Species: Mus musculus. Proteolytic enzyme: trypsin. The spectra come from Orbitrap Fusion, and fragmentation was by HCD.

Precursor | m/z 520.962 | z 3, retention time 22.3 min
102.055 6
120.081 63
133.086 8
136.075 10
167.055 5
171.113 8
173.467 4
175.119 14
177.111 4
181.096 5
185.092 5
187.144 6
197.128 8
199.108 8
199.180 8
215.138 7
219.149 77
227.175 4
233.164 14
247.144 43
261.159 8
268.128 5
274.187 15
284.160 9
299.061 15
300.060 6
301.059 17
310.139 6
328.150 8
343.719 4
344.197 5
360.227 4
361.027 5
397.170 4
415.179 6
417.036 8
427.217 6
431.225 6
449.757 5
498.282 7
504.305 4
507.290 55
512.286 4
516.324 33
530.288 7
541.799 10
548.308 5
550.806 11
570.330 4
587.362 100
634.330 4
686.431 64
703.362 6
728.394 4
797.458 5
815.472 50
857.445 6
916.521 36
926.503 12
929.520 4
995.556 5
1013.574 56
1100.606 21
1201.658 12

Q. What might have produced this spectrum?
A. VFLTSPTEVAK(+114.04)VR
Certainty: very high

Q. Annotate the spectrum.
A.
ion	m/z
y4	587.362
a2	219.149
y5	686.431
immonium F	120.081
y8	1013.574
y8++	507.290
y6	815.472
b2	247.144
y7	916.521
y3	516.324
y9	1100.606
y2	274.187
y1	175.119
internal-FL-CO	233.164
y10	1201.658
y9++	550.806
y9-H2O++	541.799
internal-LT-H2O	197.128
internal-PTE	328.150
internal-VA	171.113
internal-PT	199.108
internal-FL	261.159
internal-LT	215.138
y8-H2O++	498.282
b8-H2O	857.445
internal-PTEV	427.217
internal-LT-CO	187.144
internal-PTE-H2O	310.139
immonium E	102.055
internal-SPTE	415.179
y8-H2O	995.556
internal-PT-H2O	181.096
b5	548.308
y6-H2O	797.458
y7-H2O++	449.757
internal-SP	185.092
y4-NH3	570.330
b3	360.227
b7-H2O	728.394
y5++	343.719

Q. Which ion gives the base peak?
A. The ion y4 accounts for m/z 587.362: the last 4 residues (AKVR), charge 1+.

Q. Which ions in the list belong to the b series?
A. b2, b3 and b5.

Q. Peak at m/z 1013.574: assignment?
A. m/z 1013.574 is identified as y8, representing the last 8 residues (PTEVAKVR), charge 1+.